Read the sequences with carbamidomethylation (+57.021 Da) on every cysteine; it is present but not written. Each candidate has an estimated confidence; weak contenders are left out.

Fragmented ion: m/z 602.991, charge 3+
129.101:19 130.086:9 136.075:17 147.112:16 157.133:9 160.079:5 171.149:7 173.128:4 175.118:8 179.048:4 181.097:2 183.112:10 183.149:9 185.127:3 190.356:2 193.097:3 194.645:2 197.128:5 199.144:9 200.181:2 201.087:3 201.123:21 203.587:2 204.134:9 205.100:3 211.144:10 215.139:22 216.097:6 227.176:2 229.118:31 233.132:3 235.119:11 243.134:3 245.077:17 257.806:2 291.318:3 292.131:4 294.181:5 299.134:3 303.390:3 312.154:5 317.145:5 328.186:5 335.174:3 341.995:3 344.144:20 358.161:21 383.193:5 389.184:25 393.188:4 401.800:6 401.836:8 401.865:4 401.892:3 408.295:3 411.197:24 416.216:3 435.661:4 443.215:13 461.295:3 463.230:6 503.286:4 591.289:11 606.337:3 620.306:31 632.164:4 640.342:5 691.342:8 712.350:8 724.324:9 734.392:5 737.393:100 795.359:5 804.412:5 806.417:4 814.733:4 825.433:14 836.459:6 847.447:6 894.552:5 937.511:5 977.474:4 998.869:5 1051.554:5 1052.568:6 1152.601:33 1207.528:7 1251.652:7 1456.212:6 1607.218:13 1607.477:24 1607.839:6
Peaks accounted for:
y6: 737.393
y10: 1152.601
b2: 229.118
b3: 358.161
a2: 201.123
int DEV: 344.144
y1-H2O: 129.101
y1: 147.112
int DEVV: 443.215
int PHEVQ: 591.289
y1-NH3: 130.086
y11: 1251.652
int VPHE: 463.230
y15^2: 847.447
y7: 836.459
b10-H2O: 1052.568
y9: 1051.554
int TNT: 317.145
y5: 640.342
y8: 937.511
int EVV: 328.186
y4: 503.286
int TNT-H2O: 299.134
int VTNT: 416.216
Best hit: IDEVVVTNTVPHEVQK - 0.99
Modified residues: none
Elemental formula: C79H131N21O27
Calculated monoisotopic mass: 1805.9523 Da
Cleavages seen: 12 of 15
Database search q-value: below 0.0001
Precursor neutral mass: 1805.951 Da
Residues the ladder does not order: E13-Q15

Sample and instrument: Source organism: Schistosoma mansoni. Conditions of this sample: material: esophageal fragment of adult worm; time: adult, 45 days after mouse infection. Cleavage enzyme: trypsin. Data acquired on Q Exactive HF.